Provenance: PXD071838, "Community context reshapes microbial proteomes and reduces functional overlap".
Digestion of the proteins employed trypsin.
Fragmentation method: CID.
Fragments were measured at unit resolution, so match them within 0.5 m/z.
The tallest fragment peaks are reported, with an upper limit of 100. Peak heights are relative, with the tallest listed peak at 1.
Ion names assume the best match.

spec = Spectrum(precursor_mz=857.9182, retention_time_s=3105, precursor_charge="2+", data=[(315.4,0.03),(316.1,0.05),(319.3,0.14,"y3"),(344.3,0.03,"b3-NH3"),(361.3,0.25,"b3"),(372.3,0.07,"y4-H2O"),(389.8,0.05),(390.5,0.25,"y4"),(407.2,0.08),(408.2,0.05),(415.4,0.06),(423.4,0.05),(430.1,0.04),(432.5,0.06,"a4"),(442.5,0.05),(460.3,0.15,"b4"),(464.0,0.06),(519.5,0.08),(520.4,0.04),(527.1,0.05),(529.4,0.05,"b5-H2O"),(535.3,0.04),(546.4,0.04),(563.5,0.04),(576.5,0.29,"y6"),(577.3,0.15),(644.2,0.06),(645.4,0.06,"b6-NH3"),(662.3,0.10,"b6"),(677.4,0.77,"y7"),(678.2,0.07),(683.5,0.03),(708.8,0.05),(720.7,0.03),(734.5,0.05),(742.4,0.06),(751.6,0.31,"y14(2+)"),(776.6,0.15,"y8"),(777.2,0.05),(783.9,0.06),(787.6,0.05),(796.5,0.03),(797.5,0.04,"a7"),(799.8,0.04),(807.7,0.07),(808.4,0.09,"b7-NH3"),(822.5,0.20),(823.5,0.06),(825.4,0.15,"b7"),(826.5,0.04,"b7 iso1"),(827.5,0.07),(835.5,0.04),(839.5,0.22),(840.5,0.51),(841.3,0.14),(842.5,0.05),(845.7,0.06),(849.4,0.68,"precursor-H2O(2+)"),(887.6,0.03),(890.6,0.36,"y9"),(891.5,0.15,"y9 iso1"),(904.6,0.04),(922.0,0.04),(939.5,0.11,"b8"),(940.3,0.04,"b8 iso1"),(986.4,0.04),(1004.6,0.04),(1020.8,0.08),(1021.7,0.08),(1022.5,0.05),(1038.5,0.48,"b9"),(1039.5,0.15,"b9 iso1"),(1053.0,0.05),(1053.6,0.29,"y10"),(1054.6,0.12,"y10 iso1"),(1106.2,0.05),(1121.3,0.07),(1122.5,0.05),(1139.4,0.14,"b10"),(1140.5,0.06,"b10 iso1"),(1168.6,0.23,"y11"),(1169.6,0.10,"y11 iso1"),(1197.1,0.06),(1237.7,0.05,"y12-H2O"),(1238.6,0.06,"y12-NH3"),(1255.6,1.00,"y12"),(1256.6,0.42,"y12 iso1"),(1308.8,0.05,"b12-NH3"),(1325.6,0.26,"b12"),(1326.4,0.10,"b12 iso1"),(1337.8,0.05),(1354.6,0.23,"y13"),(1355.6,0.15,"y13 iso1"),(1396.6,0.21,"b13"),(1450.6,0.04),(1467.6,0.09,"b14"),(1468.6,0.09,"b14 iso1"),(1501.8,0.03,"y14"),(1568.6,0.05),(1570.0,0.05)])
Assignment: VNFVSDYNVTGEAATK (prob. 0.99)
Modified residues: none
Formula: C75H115N19O27
Theoretical neutral mass: 1713.8210 Da
Mass error: +0.5 ppm
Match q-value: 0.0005
Observed mass: 1713.822 Da
Stretches of unproven order: V1-N2, G11-E12, T15-K16